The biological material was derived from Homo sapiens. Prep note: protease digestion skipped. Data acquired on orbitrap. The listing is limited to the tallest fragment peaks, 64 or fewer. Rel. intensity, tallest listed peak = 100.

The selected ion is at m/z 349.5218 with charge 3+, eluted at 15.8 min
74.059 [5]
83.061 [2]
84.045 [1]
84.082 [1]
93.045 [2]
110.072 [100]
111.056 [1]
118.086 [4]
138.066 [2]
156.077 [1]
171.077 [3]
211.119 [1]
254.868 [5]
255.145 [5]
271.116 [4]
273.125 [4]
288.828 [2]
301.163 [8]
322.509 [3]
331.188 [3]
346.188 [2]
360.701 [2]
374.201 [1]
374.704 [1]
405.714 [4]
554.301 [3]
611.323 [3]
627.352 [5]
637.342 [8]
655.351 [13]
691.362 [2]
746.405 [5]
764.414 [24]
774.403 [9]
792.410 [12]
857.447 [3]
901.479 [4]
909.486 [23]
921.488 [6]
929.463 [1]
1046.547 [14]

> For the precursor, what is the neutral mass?
With 1.00728 as the proton mass, (m/z − 1.00728) × 3 = 1045.544 Da.

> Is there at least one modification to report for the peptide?
No modification to report.

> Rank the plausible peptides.
HPRATQTHV, probability 99%

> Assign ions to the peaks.
74.059 (imm. T); 84.045 (imm. Q-NH3); 110.072 (imm. H); 118.086 (y1); 255.145 (y2); 346.188 (b6 2+); 374.201 (b3-NH3); 554.301 (internal PRATQ); 655.351 (internal PRATQT); 691.362 (b6); 764.414 (a7); 774.403 (b7-H2O); 792.410 (b7); 901.479 (a8); 909.486 (y8); 929.463 (b8); 1046.547 (parent)

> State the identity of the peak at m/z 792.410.
m/z 792.410, ion b7, the first 7 residues (HPRATQT), charge 1+.

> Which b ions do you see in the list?
b6, b7 and b8.

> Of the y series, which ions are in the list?
y1, y2 and y8.